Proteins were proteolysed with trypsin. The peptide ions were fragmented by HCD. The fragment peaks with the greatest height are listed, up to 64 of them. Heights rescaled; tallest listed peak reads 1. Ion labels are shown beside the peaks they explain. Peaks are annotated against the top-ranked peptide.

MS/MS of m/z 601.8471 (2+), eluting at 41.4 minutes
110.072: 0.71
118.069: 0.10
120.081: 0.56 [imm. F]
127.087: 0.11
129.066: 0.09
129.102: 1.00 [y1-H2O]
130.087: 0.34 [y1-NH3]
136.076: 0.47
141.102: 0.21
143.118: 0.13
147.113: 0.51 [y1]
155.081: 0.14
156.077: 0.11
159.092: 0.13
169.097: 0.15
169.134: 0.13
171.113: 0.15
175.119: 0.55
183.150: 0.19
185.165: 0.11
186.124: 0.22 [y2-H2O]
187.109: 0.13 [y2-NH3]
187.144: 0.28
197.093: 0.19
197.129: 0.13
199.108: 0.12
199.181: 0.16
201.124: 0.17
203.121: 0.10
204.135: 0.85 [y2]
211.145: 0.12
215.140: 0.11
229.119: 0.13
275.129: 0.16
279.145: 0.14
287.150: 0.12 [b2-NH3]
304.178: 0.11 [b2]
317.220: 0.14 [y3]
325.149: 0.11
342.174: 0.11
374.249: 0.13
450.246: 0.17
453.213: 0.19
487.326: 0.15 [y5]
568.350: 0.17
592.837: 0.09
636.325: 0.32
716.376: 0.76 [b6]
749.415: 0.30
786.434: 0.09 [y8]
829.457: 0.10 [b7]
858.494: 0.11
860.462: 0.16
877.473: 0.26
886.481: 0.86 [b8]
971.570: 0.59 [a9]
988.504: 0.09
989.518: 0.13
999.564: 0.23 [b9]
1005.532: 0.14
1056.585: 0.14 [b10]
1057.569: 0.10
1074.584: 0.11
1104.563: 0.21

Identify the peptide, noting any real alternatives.
FRLPSDLGIGK
Confidence in the match: very strong, 99%

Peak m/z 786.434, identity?
Ion y8 is the peak at m/z 786.434: the last 8 residues (PSDLGIGK), charge 1+.

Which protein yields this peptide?
RNA-binding S4 domain-containing protein (A0A3B6HS40), residues 382 to 392 (shared; other genes: 2).